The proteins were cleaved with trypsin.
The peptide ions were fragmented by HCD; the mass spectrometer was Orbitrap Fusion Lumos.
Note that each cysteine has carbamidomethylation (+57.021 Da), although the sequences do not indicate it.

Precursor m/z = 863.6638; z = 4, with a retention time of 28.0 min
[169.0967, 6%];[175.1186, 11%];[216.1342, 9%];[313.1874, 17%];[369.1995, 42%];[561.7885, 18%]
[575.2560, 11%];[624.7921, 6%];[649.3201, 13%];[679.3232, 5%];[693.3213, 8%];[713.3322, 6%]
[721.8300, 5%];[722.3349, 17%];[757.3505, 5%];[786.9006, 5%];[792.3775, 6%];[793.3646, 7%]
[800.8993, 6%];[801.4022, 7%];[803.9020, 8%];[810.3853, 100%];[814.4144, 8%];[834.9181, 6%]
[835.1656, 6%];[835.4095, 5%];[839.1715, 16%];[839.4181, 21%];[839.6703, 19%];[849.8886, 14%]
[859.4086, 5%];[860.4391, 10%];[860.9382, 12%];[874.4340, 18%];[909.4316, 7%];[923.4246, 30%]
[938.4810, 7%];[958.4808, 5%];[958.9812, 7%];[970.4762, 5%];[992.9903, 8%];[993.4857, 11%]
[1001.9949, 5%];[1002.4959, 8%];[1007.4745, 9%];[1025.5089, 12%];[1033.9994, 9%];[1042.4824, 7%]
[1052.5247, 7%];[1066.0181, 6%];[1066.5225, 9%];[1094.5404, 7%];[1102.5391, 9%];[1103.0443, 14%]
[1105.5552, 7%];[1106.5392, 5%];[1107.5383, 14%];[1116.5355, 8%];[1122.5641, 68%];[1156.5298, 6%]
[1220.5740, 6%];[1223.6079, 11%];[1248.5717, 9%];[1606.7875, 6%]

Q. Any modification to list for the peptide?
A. Yes. To report: phosphorylation on S3.

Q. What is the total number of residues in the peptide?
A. 33 residues in total.

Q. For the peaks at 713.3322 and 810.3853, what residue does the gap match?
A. The spacing comes out at 97.0531. That corresponds to proline (P), residue mass 97.0528.

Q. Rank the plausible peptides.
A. RRS(ph)LEPSENVHGAGGAFPASQTPSKPASADGHR, probable

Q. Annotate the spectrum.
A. 175.1186 y1; 369.1995 y3; 713.3322 y7; 810.3853 y8; 938.4810 y9; 1025.5089 y10; 1122.5641 y11; 561.7885 y11(2+); 1223.6079 y12; 1606.7875 y16; 803.9020 y16(2+); 1033.9994 y22(2+); 1102.5391 y23(2+); 722.3349 b5; 575.2560 b9(2+); 1248.5717 b10; 624.7921 b10(2+); 693.3213 b11(2+); 721.8300 b12(2+); 757.3505 b13(2+); 849.8886 b16(2+); 923.4246 b17(2+); 1007.4745 b19(2+); 792.3775 y8-H2O; 793.3646 y8-NH3; 800.8993 b16-H3PO4(2+); 874.4340 b17-H3PO4(2+); 958.4808 b19-H3PO4(2+); 1001.9949 b20-H3PO4(2+); 1042.4824 b20-NH3(2+); 1066.0181 b21-H3PO4(2+); 1116.5355 b22-H3PO4(2+); 1156.5298 b22-H2O(2+); 1220.5740 a10; 839.1715 prec-H3PO4(4+); 859.4086 prec-NH3(4+); 169.0967 int(PA); 216.1342 int(SK); 313.1874 int(PSK); 801.4022 b16-H3PO4(2+)+i; 839.4181 prec-H3PO4(4+)+i; 839.6703 prec-H3PO4(4+)+2i; 958.9812 b19-H3PO4(2+)+i; 1002.4959 b20-H3PO4(2+)+i; 1066.5225 b21-H3PO4(2+)+i; 1103.0443 y23(2+)+i

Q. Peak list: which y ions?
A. y1, y3, y7, y8, y9, y10, y11, y12, y16, y22 and y23.

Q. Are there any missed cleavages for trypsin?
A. It contains 2, located after R1 and R2.

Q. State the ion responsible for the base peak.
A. At m/z 810.3853: y8, corresponding to the last 8 residues (PASADGHR), charge 1+.